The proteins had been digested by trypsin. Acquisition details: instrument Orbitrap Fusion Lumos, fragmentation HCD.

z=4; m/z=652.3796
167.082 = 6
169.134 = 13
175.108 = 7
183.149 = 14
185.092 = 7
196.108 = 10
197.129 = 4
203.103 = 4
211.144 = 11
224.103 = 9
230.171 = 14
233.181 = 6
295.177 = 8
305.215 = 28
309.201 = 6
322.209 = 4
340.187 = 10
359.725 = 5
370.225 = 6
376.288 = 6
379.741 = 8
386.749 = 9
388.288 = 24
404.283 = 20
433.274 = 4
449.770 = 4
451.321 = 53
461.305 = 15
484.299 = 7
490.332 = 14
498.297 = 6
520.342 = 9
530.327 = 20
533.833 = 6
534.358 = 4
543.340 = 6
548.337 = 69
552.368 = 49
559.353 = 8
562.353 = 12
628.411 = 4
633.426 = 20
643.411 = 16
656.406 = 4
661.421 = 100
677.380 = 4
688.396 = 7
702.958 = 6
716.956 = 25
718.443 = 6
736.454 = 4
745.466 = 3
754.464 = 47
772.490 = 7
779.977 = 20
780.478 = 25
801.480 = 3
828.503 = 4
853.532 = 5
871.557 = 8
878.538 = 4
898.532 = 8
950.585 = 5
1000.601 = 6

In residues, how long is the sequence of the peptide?
Residue count: 16.

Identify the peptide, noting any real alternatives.
(tmtpro)-VGSLPLEK(tmtpro)GS(ph)PVTTTK(tmtpro)
Reliability: 99%

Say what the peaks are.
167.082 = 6 n/a
169.134 = 13 int. PV-CO
175.108 = 7 int. TT-CO
183.149 = 14 int. LP-CO
185.092 = 7 int. TT-H2O
196.108 = 10 n/a
197.129 = 4 int. PV
203.103 = 4 int. TT
211.144 = 11 int. LP
224.103 = 9 n/a
230.171 = 14 n/a
233.181 = 6 n/a
295.177 = 8 n/a
305.215 = 28 whole tag
309.201 = 6 n/a
322.209 = 4 n/a
340.187 = 10 int. PLE
359.725 = 5 n/a
370.225 = 6 n/a
376.288 = 6 a1
379.741 = 8 n/a
386.749 = 9 n/a
388.288 = 24 n/a
404.283 = 20 b1
433.274 = 4 n/a
449.770 = 4 n/a
451.321 = 53 y1
461.305 = 15 b2
484.299 = 7 n/a
490.332 = 14 int. K(tmtpro)G
498.297 = 6 n/a
520.342 = 9 a3
530.327 = 20 b3-H2O
533.833 = 6 n/a
534.358 = 4 y2-H2O
543.340 = 6 n/a
548.337 = 69 b3
552.368 = 49 y2
559.353 = 8 n/a
562.353 = 12 int. EK(tmtpro)
628.411 = 4 n/a
633.426 = 20 a4
643.411 = 16 b4-H2O
656.406 = 4 n/a
661.421 = 100 b4
677.380 = 4 n/a
688.396 = 7 n/a
702.958 = 6 n/a
716.956 = 25 b8++
718.443 = 6 n/a
736.454 = 4 y4-H2O
745.466 = 3 b9++
754.464 = 47 y4
772.490 = 7 int. PLEK(tmtpro)
779.977 = 20 b10-H3PO4++
780.478 = 25 b10-H3PO4++ 13C
801.480 = 3 n/a
828.503 = 4 b11-H3PO4++
853.532 = 5 y5
871.557 = 8 b6
878.538 = 4 n/a
898.532 = 8 n/a
950.585 = 5 y6
1000.601 = 6 b7

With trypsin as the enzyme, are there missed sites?
n = 1; after K8.

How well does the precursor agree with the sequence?
The computed m/z is 652.3801; the error is therefore -0.8 ppm.